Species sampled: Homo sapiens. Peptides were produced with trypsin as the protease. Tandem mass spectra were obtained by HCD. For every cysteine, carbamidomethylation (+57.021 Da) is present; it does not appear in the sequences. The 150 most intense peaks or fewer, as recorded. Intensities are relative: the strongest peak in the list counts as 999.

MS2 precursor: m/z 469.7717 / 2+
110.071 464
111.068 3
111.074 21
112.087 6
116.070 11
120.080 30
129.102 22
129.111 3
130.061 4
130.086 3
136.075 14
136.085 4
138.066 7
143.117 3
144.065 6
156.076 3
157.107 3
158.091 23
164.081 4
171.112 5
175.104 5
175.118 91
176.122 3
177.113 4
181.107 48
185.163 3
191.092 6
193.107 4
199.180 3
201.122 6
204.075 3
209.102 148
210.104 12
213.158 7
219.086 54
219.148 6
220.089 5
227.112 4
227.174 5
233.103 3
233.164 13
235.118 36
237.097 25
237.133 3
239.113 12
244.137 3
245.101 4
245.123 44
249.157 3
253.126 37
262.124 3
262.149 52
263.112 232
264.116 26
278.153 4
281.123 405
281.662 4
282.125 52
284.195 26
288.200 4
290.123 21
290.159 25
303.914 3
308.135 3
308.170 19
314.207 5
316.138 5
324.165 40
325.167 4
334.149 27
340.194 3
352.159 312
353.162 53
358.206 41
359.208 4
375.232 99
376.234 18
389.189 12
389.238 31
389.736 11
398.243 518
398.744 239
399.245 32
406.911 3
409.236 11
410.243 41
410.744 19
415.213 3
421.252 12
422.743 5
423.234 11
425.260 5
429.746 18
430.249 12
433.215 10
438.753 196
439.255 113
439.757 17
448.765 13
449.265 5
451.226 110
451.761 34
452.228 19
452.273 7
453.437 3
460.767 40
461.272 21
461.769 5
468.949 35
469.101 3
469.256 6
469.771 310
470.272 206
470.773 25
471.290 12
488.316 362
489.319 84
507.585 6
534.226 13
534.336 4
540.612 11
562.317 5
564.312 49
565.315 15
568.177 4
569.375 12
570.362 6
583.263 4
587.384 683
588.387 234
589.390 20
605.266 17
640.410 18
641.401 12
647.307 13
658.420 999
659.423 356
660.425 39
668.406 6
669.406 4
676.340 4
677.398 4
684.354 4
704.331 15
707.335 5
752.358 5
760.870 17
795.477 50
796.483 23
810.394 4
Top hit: [Acetyl]-THAVILSR (confidence 0.99)
Modifications: acetylation on the N-terminus | Elemental formula: C41H71N13O12 | Calculated monoisotopic mass: 937.5345 Da | Intensity explained: 86%
Fragment ions: 175.118 y1 | 262.149 y2 | 375.232 y3 | 488.316 y4 | 587.384 y5 | 658.420 y6 | 795.477 y7 | 398.243 y7++ | 144.065 b1 | 281.123 b2 | 352.159 b3 | 451.226 b4 | 564.312 b5 | 677.398 b6 | 157.107 y1-H2O | 158.091 y1-NH3 | 244.137 y2-H2O | 245.123 y2-NH3 | 358.206 y3-NH3 | 569.375 y5-H2O | 570.362 y5-NH3 | 640.410 y6-H2O | 389.238 y7-H2O++ | 263.112 b2-H2O | 334.149 b3-H2O | 433.215 b4-H2O | 116.070 a1 | 253.126 a2 | 324.165 a3 | 423.234 a4 | 460.767 prec-H2O++ | 469.771 prec++ | 143.117 int. AV-CO | 171.112 int. AV | 181.107 int. HA-CO | 185.163 int. VI-CO | 199.180 int. IL-CO | 201.122 int. LS | 209.102 int. HA | 213.158 int. VI | 227.174 int. IL | 284.195 int. AVI | 308.170 int. HAV | 314.207 int. ILS | 421.252 int. HAVI | 110.071 immonium H | 112.087 immonium R-NH3 | 111.074 immonium H isotope | 176.122 y1 isotope | 210.104 int. HA isotope | 264.116 b2-H2O isotope | 282.125 b2 isotope | 325.167 a3 isotope | 353.162 b3 isotope | 359.208 y3-NH3 isotope | 376.234 y3 isotope | 389.736 y7-H2O++ isotope | 398.744 y7++ isotope | 399.245 y7++ 2nd isotope | 452.228 b4 isotope | 461.272 prec-H2O++ isotope | 461.769 prec-H2O++ 2nd isotope | 470.272 prec++ isotope | 470.773 prec++ 2nd isotope | 489.319 y4 isotope | 565.315 b5 isotope | 588.387 y5 isotope | 589.390 y5 2nd isotope | 659.423 y6 isotope | 660.425 y6 2nd isotope | 796.483 y7 isotope